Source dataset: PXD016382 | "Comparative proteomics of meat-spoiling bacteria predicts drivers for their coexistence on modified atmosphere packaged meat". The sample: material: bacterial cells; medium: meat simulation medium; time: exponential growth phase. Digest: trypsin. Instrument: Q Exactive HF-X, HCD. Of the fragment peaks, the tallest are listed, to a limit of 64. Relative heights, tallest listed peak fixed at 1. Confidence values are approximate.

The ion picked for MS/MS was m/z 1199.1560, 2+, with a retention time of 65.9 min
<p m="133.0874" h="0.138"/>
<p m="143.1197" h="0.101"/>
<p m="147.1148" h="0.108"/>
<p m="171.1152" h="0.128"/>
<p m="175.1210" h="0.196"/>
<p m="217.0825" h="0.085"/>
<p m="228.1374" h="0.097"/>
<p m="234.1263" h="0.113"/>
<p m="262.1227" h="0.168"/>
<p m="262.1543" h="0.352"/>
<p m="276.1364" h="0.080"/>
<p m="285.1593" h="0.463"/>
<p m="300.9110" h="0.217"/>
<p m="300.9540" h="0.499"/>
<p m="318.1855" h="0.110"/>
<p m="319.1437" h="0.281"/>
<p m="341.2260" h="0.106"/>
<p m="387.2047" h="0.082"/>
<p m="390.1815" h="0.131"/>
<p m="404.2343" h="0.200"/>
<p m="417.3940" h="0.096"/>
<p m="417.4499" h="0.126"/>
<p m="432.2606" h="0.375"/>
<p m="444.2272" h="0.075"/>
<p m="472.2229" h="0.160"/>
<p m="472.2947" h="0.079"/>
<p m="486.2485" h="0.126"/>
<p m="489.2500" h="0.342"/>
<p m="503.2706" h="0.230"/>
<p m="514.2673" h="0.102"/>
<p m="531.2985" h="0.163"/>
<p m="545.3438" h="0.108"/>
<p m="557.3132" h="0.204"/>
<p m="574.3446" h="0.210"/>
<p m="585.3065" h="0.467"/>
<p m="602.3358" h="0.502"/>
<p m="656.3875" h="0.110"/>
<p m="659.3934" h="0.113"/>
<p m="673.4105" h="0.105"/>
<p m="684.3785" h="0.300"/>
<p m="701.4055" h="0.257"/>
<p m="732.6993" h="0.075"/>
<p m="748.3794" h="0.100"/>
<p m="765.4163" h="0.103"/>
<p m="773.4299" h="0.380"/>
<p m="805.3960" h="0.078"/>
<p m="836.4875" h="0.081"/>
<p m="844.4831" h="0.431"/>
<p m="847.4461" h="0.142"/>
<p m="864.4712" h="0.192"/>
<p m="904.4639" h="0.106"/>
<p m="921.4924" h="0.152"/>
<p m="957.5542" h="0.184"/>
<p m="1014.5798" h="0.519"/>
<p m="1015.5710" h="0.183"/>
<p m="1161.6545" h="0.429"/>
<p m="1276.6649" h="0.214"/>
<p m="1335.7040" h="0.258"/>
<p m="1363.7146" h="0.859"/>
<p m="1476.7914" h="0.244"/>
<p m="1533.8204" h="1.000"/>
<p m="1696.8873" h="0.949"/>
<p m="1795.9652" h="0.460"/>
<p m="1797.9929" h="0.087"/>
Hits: {"AVNFGIVYGISDFGLANNLGISR": "90%"}
Elemental formula: C109H169N29O32; Precursor error: +20.3 ppm; Share of listed intensity explained: 74%; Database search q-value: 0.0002; Measured neutral mass: 2396.297 Da
Matched peaks:
<p m="133.0874" h="0.138"/> ?
<p m="143.1197" h="0.101"/> a2
<p m="147.1148" h="0.108"/> ?
<p m="171.1152" h="0.128"/> b2
<p m="175.1210" h="0.196"/> y1
<p m="217.0825" h="0.085"/> ?
<p m="228.1374" h="0.097"/> NL internal
<p m="234.1263" h="0.113"/> NF-28 internal
<p m="262.1227" h="0.168"/> NF internal
<p m="262.1543" h="0.352"/> y2
<p m="276.1364" h="0.080"/> ?
<p m="285.1593" h="0.463"/> b3
<p m="300.9110" h="0.217"/> ?
<p m="300.9540" h="0.499"/> ?
<p m="318.1855" h="0.110"/> FGI internal
<p m="319.1437" h="0.281"/> NFG internal
<p m="341.2260" h="0.106"/> ?
<p m="387.2047" h="0.082"/> ?
<p m="390.1815" h="0.131"/> ?
<p m="404.2343" h="0.200"/> ?
<p m="417.3940" h="0.096"/> ?
<p m="417.4499" h="0.126"/> ?
<p m="432.2606" h="0.375"/> y4
<p m="444.2272" h="0.075"/> ?
<p m="472.2229" h="0.160"/> b5-17
<p m="472.2947" h="0.079"/> ?
<p m="486.2485" h="0.126"/> ?
<p m="489.2500" h="0.342"/> b5
<p m="503.2706" h="0.230"/> ?
<p m="514.2673" h="0.102"/> ?
<p m="531.2985" h="0.163"/> ?
<p m="545.3438" h="0.108"/> y5
<p m="557.3132" h="0.204"/> ?
<p m="574.3446" h="0.210"/> a6
<p m="585.3065" h="0.467"/> b6-17
<p m="602.3358" h="0.502"/> b6
<p m="656.3875" h="0.110"/> ?
<p m="659.3934" h="0.113"/> y6
<p m="673.4105" h="0.105"/> a7
<p m="684.3785" h="0.300"/> b7-17
<p m="701.4055" h="0.257"/> b7
<p m="732.6993" h="0.075"/> ?
<p m="748.3794" h="0.100"/> ?
<p m="765.4163" h="0.103"/> ?
<p m="773.4299" h="0.380"/> y7
<p m="805.3960" h="0.078"/> ?
<p m="836.4875" h="0.081"/> ?
<p m="844.4831" h="0.431"/> y8
<p m="847.4461" h="0.142"/> b8-17
<p m="864.4712" h="0.192"/> b8
<p m="904.4639" h="0.106"/> b9-17
<p m="921.4924" h="0.152"/> b9
<p m="957.5542" h="0.184"/> y9
<p m="1014.5798" h="0.519"/> y10
<p m="1015.5710" h="0.183"/> ?
<p m="1161.6545" h="0.429"/> y11
<p m="1276.6649" h="0.214"/> y12
<p m="1335.7040" h="0.258"/> ?
<p m="1363.7146" h="0.859"/> y13
<p m="1476.7914" h="0.244"/> y14
<p m="1533.8204" h="1.000"/> y15
<p m="1696.8873" h="0.949"/> y16
<p m="1795.9652" h="0.460"/> y17
<p m="1797.9929" h="0.087"/> ?